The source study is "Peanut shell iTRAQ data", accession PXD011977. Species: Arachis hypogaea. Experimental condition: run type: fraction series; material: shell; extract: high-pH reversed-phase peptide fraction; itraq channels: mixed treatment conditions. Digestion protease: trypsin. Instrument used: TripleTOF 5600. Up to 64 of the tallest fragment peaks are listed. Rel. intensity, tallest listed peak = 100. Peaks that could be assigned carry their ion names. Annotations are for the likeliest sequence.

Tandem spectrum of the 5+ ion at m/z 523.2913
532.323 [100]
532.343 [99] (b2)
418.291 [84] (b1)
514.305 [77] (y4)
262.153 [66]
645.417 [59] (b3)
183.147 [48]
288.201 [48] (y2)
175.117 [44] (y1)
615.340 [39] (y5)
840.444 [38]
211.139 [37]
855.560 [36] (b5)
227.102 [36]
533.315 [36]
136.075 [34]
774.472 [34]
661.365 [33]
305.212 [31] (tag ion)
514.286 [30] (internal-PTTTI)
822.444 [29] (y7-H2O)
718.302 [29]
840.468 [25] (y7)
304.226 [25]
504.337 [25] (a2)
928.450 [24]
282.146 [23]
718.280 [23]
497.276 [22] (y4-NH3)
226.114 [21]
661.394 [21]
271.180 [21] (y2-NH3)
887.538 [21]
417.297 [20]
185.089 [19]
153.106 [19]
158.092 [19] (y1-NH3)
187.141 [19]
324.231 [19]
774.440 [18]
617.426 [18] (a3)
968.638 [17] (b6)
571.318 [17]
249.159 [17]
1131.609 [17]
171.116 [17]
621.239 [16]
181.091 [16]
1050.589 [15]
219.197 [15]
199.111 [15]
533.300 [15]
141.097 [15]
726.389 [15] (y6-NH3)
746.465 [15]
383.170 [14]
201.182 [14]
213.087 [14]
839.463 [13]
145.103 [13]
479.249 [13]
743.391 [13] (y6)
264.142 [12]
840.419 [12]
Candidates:
1. [+304.2054]-LNLPILPTTTIGSFPQTPELR - almost certain
PTMs: an iTRAQ 8-plex tag on the N-terminus; Error: -26.4 ppm; Matched intensity: 42%; Precursor neutral mass: 2611.420 Da